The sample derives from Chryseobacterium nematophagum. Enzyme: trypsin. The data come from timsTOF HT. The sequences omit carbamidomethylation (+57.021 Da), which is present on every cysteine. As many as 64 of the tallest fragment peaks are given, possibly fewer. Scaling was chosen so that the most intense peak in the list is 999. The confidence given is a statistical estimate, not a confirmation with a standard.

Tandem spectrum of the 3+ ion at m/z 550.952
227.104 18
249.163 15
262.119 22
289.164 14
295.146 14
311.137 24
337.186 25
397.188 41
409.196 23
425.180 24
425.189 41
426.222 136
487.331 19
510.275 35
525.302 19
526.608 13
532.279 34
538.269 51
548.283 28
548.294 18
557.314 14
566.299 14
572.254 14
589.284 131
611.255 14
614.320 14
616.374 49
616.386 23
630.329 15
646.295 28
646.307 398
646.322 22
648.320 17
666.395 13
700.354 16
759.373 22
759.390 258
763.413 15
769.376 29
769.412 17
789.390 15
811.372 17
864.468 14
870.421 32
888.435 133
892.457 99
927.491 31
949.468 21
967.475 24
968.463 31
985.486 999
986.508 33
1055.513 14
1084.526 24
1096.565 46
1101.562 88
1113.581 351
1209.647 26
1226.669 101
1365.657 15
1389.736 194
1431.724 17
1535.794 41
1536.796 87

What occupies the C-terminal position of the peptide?
Arginine [R].

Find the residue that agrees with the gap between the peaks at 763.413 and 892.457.
Delta = 129.044; match: glutamate (E) (residue mass 129.043).

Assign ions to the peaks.
m/z 289.164: y2
m/z 426.222: y3
m/z 589.284: y4
m/z 295.146: y4^2
m/z 646.307: y5
m/z 759.390: y6
m/z 888.435: y7
m/z 985.486: y8
m/z 1113.581: y9
m/z 1226.669: y10
m/z 1389.736: y11
m/z 1536.796: y12
m/z 262.119: b3
m/z 425.180: b4
m/z 538.269: b5
m/z 763.413: b7
m/z 892.457: b8
m/z 409.196: y3-NH3
m/z 572.254: y4-NH3
m/z 870.421: y7-H2O
m/z 967.475: y8-H2O
m/z 968.463: y8-NH3
m/z 1096.565: y9-NH3
m/z 548.283: y9-H2O^2
m/z 1209.647: y10-NH3
m/z 397.188: a4
m/z 510.275: a5
m/z 864.468: a8
m/z 227.104: internal-PE
m/z 311.137: internal-FY

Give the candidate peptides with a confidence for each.
GGFYLKPEIGYHNR (firm)

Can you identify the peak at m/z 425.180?
The ion observed at m/z 425.180 is b4. It represents the first 4 residues (GGFY), charge 1+.